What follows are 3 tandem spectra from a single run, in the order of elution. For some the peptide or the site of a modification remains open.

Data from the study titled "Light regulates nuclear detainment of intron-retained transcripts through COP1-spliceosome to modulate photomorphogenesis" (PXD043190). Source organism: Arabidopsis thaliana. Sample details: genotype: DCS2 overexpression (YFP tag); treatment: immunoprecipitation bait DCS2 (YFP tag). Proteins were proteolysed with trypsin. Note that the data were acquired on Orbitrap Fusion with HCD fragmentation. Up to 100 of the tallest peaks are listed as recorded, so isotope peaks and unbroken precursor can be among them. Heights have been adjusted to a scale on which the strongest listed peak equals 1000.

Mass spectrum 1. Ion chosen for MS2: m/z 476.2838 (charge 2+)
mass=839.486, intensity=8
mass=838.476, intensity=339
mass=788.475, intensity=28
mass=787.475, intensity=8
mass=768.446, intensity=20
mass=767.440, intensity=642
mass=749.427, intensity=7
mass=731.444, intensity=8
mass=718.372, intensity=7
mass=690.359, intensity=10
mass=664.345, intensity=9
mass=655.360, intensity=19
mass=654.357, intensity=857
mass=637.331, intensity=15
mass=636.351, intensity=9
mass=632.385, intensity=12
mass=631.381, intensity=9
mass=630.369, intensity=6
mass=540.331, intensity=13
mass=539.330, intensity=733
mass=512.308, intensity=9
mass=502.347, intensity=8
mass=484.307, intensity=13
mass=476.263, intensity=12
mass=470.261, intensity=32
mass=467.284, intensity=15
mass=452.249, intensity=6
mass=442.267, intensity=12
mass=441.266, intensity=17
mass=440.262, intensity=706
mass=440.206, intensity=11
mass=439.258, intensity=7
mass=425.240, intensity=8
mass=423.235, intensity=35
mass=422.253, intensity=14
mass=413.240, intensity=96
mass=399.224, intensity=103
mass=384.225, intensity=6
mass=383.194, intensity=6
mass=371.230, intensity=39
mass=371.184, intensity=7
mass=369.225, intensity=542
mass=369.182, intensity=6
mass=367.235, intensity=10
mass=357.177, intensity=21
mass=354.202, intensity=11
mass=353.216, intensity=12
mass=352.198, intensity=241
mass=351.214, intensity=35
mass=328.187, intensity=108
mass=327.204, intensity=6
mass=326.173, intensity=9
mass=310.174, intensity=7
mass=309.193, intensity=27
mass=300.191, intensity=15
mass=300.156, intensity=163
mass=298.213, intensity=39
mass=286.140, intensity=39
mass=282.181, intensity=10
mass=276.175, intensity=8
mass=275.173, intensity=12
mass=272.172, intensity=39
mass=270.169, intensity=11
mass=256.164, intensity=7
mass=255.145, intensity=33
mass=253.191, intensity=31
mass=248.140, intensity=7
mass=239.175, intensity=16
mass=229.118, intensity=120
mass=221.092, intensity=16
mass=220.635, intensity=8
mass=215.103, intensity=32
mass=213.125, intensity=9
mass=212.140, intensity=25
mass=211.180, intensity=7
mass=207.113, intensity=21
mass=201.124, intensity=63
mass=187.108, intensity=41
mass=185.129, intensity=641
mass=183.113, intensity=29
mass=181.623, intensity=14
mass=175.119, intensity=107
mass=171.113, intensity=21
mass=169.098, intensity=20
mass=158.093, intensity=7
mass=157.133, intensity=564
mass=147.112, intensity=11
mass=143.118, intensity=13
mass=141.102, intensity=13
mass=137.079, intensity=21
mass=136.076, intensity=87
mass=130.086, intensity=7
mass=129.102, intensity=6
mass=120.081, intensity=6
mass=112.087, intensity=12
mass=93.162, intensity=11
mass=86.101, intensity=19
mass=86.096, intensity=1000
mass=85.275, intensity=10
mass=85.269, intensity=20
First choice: no confident match

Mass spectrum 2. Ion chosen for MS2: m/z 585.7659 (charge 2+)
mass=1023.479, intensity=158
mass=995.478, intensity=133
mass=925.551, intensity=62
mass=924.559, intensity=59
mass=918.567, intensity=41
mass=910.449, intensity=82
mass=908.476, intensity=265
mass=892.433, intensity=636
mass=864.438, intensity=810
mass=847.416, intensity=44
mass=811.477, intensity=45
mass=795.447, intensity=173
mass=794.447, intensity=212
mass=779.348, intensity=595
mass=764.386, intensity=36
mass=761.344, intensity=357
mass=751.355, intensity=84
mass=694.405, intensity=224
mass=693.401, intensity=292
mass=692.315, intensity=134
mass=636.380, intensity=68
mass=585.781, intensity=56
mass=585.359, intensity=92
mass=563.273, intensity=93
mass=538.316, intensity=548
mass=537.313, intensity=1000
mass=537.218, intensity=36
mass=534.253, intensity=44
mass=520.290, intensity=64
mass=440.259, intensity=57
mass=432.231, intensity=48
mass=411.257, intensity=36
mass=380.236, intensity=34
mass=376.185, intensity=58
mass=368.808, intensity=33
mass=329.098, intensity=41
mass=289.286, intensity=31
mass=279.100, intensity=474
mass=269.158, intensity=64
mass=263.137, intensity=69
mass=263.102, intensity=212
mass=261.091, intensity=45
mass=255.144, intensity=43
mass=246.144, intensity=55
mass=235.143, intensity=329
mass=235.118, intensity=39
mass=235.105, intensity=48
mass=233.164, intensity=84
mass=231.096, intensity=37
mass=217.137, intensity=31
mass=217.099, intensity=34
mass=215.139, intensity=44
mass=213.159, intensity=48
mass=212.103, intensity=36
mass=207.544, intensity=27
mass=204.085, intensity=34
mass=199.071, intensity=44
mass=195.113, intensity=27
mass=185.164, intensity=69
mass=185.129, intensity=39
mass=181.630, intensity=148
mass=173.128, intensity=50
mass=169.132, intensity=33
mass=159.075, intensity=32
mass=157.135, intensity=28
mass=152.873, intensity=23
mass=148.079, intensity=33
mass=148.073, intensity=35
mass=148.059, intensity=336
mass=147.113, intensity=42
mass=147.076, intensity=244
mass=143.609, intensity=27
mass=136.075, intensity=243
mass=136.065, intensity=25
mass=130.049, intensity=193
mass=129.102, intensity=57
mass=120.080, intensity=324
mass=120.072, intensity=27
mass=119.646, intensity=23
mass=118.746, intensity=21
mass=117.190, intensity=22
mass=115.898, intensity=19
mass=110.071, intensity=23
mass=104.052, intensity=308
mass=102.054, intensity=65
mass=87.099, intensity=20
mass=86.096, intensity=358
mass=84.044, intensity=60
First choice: none found
Part of the spectrum fits: FDLTGVPPAPR [z=2] - 263.102 = b2; 376.185 = b3; 440.259 = y4; 534.253 = b5; 537.313 = y5; 636.380 = y6; 693.401 = y7; 794.447 = y8

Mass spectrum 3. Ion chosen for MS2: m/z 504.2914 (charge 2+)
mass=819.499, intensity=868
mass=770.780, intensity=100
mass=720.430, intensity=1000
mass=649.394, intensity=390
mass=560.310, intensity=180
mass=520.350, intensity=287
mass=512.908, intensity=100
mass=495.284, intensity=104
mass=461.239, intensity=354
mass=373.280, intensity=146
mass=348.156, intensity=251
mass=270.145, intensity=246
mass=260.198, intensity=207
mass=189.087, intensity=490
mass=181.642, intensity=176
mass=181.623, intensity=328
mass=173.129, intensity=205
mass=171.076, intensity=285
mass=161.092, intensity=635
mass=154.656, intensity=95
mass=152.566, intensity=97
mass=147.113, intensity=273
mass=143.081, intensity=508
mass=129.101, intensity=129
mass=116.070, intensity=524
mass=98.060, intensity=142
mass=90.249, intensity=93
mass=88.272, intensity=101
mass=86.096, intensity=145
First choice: STVAEFLIK
Confidence: firm
Peak annotations: 147.113 = y1; 260.198 = y2; 373.280 = y3; 520.350 = y4; 649.394 = y5; 720.430 = y6; 819.499 = y7; 189.087 = b2; 129.101 = y1-18; 171.076 = b2-18; 270.145 = b3-18; 161.092 = a2; 495.284 = precursor-18^2; 348.156 = internal AEF; 461.239 = internal AEFL; 86.096 = immonium L/I